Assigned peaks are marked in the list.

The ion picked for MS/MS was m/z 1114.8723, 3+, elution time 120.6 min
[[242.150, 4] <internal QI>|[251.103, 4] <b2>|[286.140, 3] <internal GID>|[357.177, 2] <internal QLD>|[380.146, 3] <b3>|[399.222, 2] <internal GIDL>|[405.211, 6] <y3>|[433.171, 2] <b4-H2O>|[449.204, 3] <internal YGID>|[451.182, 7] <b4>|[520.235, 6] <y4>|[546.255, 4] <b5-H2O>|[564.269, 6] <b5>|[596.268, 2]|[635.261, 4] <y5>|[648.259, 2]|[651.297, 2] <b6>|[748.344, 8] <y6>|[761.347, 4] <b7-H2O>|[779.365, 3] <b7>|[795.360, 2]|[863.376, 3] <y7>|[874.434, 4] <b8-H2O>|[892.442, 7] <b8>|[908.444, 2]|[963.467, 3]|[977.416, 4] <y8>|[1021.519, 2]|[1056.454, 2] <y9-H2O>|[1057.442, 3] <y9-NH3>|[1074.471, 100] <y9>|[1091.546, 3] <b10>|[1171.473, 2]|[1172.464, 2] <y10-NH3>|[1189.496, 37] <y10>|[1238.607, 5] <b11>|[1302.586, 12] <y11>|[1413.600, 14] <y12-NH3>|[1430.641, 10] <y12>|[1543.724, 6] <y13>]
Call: SYEALSQIAQFYGIDLIQLDPNDLDDTER
Probability: 0.99
Modified residues: none | Formula: C147H224N36O53 | Monoisotopic mass: 3341.5939 Da | Error: +0.3 ppm | Explained intensity: 95% | Backbone bonds with an ion: 20 of 28 | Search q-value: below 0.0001 | Species: Sordaria macrospora | Observed mass: 3341.595 Da | Order not fixed by the main ion series: S1-Y2, A9-Q10, Y12-L16, T27-R29

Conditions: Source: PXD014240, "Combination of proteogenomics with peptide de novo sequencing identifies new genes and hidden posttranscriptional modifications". The sample derives from Sordaria macrospora. Conditions of this sample: strain: R19027 (wild type); genotype: wild type; genome: PRJNA391581; material: mycelium; time: 7 days; medium: BMM liquid medium; method: trypsin digestion, pH 8. Digestion enzyme: trypsin.